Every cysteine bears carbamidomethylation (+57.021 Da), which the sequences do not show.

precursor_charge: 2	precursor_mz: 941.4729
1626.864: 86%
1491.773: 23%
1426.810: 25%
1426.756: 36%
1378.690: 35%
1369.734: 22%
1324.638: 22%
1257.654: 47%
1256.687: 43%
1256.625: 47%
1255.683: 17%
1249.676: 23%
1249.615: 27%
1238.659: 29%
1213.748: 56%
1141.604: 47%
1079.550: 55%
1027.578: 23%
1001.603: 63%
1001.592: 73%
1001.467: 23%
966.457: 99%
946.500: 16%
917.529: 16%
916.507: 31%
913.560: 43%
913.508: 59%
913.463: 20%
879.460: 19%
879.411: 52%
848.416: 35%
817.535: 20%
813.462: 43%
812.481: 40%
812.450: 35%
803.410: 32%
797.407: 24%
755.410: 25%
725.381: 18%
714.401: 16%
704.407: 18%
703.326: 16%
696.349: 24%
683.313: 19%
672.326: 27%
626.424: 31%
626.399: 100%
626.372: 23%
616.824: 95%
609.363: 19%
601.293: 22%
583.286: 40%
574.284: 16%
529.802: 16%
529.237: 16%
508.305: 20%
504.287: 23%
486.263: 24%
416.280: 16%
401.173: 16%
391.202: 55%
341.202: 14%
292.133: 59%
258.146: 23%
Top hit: YQVIEGIISPVNDSYGK
Match probability: 90%
Monoisotopic mass: 1880.9520 Da | Precursor mass error: -11.0 ppm | Bond coverage: 8 of 16 | Protein match: Nicotinamide/nicotinic acid mononucleotide adenylyltransferase 3 (Nmnat3, Q99JR6) | Organism: Mus musculus | Neutral mass: 1880.931 Da | Stretches of unproven order: Y1-Q2, G6-I7, P10-V11, N12-K17
Peak labels: 292.133: b2; 391.202: b3; 486.263: b4-H2O; 504.287: b4; 616.824: y12-NH3++; 672.326: b6-H2O; 683.313: y6; 879.411: y8; 916.507: b8; 966.457: y9; 1079.550: y10; 1249.676: y12; 1378.690: y13; 1491.773: y14

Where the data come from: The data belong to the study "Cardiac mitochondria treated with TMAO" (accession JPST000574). The biological source of the sample is Mus musculus. The study asks whether trimethylamine N-oxide (TMAO), elevated when brown adipose tissue fails in heart failure, impairs cardiac mitochondria. Cardiac mitochondrial fractions from wild-type mice infused with TMAO or PBS were separated by SDS-PAGE; each lane was cut into 7 gel sections and each section digested and injected in duplicate. Conditions of this sample: run type: fraction series; material: cardiac mitochondria; extract: SDS-PAGE in-gel tryptic digest. Enzymatic digestion was performed using trypsin. The spectra were recorded on TripleTOF 5600.